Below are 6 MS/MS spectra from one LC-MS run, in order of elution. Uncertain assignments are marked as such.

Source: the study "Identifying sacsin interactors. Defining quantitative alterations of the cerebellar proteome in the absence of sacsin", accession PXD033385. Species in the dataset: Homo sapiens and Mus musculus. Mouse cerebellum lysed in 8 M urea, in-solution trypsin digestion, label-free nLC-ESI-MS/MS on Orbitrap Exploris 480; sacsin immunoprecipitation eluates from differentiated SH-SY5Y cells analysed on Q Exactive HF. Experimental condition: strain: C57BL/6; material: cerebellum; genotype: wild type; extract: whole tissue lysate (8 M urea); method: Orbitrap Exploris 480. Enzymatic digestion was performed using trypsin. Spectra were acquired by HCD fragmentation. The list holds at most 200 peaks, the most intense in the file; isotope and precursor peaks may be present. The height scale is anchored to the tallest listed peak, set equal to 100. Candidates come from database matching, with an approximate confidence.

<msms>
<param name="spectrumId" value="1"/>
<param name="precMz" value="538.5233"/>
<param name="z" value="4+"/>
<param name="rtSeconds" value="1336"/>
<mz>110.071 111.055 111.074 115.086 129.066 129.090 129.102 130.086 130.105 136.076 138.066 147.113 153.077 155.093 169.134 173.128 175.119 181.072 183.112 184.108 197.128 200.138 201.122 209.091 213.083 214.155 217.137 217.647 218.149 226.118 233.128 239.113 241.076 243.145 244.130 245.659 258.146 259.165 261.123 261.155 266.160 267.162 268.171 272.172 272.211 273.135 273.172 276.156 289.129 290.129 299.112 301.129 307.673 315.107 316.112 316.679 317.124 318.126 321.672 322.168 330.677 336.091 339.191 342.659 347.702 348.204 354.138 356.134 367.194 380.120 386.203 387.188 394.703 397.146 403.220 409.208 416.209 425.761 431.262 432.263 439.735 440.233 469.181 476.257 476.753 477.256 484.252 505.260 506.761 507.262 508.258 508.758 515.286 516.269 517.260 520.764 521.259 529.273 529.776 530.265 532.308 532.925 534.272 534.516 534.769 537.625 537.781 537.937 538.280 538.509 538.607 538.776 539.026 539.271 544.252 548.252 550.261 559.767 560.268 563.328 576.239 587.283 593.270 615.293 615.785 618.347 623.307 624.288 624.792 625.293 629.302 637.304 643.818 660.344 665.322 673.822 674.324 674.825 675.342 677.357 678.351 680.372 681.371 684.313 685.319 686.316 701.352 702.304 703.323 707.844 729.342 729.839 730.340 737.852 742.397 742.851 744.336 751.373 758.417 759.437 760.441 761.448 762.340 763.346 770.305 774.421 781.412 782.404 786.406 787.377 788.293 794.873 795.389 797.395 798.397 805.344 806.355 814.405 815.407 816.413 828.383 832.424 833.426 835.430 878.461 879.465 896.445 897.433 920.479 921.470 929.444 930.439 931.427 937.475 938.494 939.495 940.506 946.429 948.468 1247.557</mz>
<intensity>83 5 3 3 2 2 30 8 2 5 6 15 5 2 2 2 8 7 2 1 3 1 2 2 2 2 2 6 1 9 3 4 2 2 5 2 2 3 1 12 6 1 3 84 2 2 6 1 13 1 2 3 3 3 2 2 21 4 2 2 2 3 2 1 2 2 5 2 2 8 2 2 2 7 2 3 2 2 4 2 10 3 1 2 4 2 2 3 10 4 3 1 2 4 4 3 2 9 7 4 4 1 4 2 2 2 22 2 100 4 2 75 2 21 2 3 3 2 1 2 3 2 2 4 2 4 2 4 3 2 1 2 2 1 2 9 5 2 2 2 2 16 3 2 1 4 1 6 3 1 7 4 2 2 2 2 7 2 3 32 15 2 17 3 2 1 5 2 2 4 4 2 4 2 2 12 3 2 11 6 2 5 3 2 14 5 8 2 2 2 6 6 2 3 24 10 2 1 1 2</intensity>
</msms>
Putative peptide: HKPVTNQVECHPYLTQEK - 99%
Identified fragments:
147.113 y1
276.156 y2
505.260 y4
618.347 y5
781.412 y6
878.461 y7
439.735 y7++
508.258 y8++
559.767 y9++
624.288 y10++
673.822 y11++
737.852 y12++
794.873 y13++
629.302 y16+++
266.160 b2
563.328 b5
339.191 b6++
403.220 b7++
637.304 b11++
129.102 y1-H2O
130.086 y1-NH3
258.146 y2-H2O
386.203 y3-H2O
387.188 y3-NH3
244.130 y4-H2O++
729.342 y12-NH3++
660.344 b6-NH3
330.677 b6-NH3++
394.703 b7-NH3++
110.071 H immonium
136.076 Y immonium
111.074 H immonium isotope
130.105 y1-H2O isotope
267.162 b2 isotope
440.233 y7++ isotope
508.758 y8++ isotope
560.268 y9++ isotope
624.792 y10++ isotope
625.293 y10++ 2nd isotope
674.324 y11++ isotope
674.825 y11++ 2nd isotope
729.839 y12-NH3++ isotope
730.340 y12-NH3++ 2nd isotope
879.465 y7 isotope

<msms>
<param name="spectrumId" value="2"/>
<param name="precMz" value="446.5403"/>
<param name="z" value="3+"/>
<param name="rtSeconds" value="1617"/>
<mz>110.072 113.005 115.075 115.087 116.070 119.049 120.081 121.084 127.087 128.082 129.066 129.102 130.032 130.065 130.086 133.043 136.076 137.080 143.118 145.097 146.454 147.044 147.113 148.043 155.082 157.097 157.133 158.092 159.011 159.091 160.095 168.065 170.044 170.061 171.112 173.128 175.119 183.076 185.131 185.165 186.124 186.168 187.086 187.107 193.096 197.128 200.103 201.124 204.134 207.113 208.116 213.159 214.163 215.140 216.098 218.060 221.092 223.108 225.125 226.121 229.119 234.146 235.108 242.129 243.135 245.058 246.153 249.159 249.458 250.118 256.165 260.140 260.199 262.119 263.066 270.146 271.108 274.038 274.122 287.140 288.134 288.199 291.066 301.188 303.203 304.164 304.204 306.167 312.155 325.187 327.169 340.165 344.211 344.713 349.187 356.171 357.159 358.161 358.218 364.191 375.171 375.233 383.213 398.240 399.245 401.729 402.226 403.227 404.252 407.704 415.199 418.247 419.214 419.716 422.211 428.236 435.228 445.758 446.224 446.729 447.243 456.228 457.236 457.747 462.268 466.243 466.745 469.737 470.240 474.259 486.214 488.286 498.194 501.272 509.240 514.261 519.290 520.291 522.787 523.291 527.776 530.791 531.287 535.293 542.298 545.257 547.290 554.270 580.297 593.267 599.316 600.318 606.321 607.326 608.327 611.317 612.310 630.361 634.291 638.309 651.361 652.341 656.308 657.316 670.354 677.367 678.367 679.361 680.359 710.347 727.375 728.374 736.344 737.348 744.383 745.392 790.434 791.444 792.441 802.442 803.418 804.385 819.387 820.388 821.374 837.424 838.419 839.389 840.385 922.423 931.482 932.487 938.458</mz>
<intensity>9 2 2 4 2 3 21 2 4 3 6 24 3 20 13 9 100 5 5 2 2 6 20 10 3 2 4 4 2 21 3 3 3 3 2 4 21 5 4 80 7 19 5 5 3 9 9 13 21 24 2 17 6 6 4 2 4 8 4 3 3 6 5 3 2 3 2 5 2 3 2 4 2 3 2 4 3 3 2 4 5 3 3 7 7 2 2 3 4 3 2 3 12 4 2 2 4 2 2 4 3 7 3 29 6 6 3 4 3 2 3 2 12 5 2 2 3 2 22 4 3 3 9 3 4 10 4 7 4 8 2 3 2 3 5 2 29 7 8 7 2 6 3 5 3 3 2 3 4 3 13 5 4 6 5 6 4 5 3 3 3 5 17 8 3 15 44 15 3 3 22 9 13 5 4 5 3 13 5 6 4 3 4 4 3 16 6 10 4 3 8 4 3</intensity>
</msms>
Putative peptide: AQNTWGC[+57.0215]GSSLR as its M+1 isotope - 85%
Identified fragments:
175.119 y1
288.199 y2
375.233 y3
462.268 y4
519.290 y5
340.165 y6++
736.344 y7
922.423 y8
200.103 b2
415.199 b4
158.092 y1-NH3
501.272 y5-H2O
183.076 b2-NH3
133.043 C(cam) immonium
159.091 W immonium
160.095 W immonium isotope
520.291 y5 isotope
737.348 y7 isotope

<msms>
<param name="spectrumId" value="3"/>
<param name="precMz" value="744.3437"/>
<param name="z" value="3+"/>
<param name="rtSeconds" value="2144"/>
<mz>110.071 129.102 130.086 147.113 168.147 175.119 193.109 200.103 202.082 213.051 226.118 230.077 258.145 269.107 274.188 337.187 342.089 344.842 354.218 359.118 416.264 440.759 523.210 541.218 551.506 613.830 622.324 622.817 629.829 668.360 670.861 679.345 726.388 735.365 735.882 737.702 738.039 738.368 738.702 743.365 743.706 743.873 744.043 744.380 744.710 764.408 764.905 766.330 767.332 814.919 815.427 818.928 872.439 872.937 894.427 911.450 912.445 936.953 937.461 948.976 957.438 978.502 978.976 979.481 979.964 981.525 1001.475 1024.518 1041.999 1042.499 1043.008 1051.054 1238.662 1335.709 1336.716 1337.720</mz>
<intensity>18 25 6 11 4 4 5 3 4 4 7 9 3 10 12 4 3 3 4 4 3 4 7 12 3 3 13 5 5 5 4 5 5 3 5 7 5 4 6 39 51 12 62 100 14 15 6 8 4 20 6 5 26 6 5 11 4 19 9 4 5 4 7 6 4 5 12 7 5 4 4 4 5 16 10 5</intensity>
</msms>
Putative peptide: DNEEDTGLNPGRDSVTN[+0.9840]QIR - 90%
Identified fragments:
175.119 y1
416.264 y3
622.324 y11++
679.345 y12++
735.882 y13++
764.408 y14++
814.919 y15++
872.439 y16++
936.953 y17++
1001.475 y18++
230.077 b2
359.118 b3
213.051 b2-NH3
342.089 b3-NH3
202.082 a2
764.905 y14++ isotope
815.427 y15++ isotope
872.937 y16++ isotope
937.461 y17++ isotope

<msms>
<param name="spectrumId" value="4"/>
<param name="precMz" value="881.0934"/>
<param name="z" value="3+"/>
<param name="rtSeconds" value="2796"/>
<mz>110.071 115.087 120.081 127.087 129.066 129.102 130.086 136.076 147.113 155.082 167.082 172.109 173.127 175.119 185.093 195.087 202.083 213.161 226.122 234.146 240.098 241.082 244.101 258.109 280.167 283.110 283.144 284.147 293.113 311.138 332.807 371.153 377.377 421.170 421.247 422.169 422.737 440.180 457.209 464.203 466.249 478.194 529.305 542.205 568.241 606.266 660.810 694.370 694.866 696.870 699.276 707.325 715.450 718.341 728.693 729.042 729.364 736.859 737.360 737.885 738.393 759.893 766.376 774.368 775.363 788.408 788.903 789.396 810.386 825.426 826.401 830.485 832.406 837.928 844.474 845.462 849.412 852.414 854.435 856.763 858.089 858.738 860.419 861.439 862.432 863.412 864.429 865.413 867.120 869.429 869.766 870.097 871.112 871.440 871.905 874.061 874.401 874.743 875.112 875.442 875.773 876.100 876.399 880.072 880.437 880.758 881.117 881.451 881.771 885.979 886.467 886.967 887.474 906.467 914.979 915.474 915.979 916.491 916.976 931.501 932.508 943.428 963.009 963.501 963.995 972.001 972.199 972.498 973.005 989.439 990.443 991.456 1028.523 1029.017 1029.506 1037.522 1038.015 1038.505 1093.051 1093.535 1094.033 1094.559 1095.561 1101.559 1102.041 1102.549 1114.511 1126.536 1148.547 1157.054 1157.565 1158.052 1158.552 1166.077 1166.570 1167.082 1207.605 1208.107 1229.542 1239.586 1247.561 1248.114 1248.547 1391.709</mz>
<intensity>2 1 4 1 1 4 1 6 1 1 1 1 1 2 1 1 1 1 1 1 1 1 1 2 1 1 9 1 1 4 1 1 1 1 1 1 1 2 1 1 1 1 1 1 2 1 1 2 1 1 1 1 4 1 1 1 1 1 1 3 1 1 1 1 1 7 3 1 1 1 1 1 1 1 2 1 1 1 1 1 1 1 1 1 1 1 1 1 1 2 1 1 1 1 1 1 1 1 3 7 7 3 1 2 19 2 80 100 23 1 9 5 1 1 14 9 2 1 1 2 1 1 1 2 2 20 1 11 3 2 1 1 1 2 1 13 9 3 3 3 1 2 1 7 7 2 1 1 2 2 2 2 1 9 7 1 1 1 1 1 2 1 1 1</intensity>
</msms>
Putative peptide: FYEQMNGPVTSGSRQEN[+0.9840]GASVILR - 95%
Identified fragments:
175.119 y1
715.450 y7
830.485 y8
694.370 y13++
737.885 y14++
788.408 y15++
886.467 y17++
914.979 y18++
972.001 y19++
1037.522 y20++
1101.559 y21++
1166.077 y22++
311.138 b2
440.180 b3
568.241 b4
699.276 b5
729.364 y14-NH3++
906.467 y18-NH3++
963.009 y19-H2O++
963.501 y19-NH3++
1028.523 y20-H2O++
1029.017 y20-NH3++
1093.051 y21-NH3++
1157.054 y22-H2O++
283.144 a2
127.087 internal GP-CO
129.066 internal GA
155.082 internal GP
213.161 internal VI
240.098 internal EQ-H2O
258.109 internal EQ
293.113 internal YE
421.170 internal YEQ
120.081 F immonium
136.076 Y immonium
284.147 a2 isotope
422.169 internal YEQ isotope
694.866 y13++ isotope
738.393 y14++ isotope
788.903 y15++ isotope
886.967 y17++ isotope
887.474 y17++ 2nd isotope
915.474 y18++ isotope
915.979 y18++ 2nd isotope
963.995 y19-NH3++ isotope
972.498 y19++ isotope
973.005 y19++ 2nd isotope
1038.015 y20++ isotope
1157.565 y22-H2O++ isotope
1166.570 y22++ isotope

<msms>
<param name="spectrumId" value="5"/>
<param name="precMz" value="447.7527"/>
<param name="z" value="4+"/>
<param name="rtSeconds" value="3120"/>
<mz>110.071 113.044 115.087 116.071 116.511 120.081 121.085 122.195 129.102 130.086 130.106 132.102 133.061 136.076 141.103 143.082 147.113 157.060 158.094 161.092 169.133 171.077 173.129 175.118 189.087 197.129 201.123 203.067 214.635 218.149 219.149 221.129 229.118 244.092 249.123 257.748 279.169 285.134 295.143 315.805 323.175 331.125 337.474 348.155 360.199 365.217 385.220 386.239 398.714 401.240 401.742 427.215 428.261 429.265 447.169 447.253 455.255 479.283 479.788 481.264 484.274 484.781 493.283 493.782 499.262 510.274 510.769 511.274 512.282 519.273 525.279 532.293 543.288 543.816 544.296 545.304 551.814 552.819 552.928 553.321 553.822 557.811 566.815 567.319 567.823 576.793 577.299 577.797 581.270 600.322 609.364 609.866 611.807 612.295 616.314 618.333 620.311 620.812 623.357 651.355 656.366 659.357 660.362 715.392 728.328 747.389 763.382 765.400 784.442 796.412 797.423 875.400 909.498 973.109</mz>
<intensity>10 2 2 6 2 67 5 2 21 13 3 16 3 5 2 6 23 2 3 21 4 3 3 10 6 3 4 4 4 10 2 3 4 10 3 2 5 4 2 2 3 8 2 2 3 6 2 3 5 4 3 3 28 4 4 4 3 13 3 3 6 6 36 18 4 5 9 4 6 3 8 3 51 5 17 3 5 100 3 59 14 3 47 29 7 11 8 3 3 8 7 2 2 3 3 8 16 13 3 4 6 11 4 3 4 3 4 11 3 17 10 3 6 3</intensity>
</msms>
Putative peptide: RVEFLRPSFIDGT[-18.0106]IR - 85%
Identified fragments:
175.118 y1
428.261 y4
214.635 y4++
543.288 y5
656.366 y6
385.220 b3
532.293 b4
401.240 b6++
493.283 b8++
566.815 b9++
623.357 b10++
158.094 y1-NH3
525.279 y5-H2O
120.081 b2-NH3++
784.442 b6-NH3
484.274 b8-H2O++
557.811 b9-H2O++
401.742 b6++ isotope
429.265 y4 isotope
493.782 b8++ isotope
544.296 y5 isotope
545.304 y5 2nd isotope
567.319 b9++ isotope
567.823 b9++ 2nd isotope

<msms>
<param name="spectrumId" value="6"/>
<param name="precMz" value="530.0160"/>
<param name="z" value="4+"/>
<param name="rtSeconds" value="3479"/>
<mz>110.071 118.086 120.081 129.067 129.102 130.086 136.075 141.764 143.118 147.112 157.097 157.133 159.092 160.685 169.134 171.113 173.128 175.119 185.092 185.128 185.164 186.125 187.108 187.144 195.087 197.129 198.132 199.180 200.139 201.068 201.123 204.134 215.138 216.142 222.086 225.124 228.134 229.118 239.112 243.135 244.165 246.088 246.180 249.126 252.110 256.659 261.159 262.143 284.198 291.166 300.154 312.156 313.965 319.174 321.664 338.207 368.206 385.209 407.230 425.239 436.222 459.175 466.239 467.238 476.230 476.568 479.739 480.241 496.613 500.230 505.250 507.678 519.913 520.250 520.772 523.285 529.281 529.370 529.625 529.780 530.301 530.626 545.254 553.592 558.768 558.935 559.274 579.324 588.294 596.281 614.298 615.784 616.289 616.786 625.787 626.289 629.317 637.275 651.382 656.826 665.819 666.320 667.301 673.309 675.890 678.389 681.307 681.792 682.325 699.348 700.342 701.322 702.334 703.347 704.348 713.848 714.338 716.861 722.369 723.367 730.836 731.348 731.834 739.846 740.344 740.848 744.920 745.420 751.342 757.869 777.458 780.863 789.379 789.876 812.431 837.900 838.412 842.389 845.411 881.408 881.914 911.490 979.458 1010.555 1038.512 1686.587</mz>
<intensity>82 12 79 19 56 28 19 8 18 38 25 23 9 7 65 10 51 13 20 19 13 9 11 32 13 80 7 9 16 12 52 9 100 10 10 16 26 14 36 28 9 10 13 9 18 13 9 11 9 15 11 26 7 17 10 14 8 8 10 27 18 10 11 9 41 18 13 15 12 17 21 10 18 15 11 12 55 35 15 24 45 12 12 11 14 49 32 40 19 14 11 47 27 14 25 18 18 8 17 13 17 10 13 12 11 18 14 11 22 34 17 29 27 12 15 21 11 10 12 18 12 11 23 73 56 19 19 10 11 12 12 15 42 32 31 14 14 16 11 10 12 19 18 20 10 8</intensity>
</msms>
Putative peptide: EILSPVDIIDRN[+0.9840]NHHNMV - 60%; else EILSPVDIIDRNN[+0.9840]HHNMV - 30%
Positional isomers that this scan does not fully resolve.
Identified fragments (best match):
118.086 y1
249.126 y2
500.230 y4
637.275 y5
751.342 y6
625.787 y10++
682.325 y11++
739.846 y12++
789.379 y13++
837.900 y14++
558.935 y14+++
881.408 y15++
243.135 b2
730.836 y12-H2O++
780.863 y13-NH3++
225.124 b2-H2O
338.207 b3-H2O
425.239 b4-H2O
215.138 a2
312.156 internal PVD
110.071 H immonium
216.142 a2 isotope
559.274 y14+++ isotope
626.289 y10++ isotope
740.344 y12++ isotope
740.848 y12++ 2nd isotope
789.876 y13++ isotope
881.914 y15++ isotope